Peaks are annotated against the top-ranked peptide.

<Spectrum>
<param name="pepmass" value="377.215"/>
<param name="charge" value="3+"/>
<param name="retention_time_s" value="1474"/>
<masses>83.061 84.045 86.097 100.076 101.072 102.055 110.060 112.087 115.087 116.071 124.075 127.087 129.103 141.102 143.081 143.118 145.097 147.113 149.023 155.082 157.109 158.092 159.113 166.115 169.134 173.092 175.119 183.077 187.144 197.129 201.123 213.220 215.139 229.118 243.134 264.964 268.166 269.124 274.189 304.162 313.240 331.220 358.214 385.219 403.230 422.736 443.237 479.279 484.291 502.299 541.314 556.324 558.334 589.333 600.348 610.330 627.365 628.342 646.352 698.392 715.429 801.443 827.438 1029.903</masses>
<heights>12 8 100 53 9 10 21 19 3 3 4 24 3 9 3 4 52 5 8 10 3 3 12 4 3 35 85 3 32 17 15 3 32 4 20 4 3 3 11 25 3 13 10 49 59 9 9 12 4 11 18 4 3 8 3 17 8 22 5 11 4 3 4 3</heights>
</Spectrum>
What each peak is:
y1 +R 175.12
y2 +E 304.16
y3 +V 403.23
y4 +V 502.30
y5 +S 589.33
y6 +G 646.35
b3 +RID 385.22
b4 +V 484.29
b5 +G 541.31
b6 +S 628.34
y1-H2O 157.11
y1-NH3 158.09
b2-NH3^2 127.09
b6-H2O 610.33
a6 600.35
int ID-CO 201.12
int ID 229.12
Imm-E-H2O 84.05
Imm-L/I 86.10
Imm-E 102.06
Imm-R-NH3 112.09
Peptide call: RIDVGSVVER
Confidence: high, 99%
Other candidates: -
Modifications: none
Chemical formula: C47H84N16O16
Theoretical neutral mass: 1128.6251 Da
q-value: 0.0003
Neutral mass: 1128.623 Da
Residues the ladder does not order: R1-D3

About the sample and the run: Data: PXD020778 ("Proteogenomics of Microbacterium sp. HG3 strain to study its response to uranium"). Biological source: Microbacterium sp. Enzymatic digestion was performed using trypsin. The measurements were made on Q Exactive HF.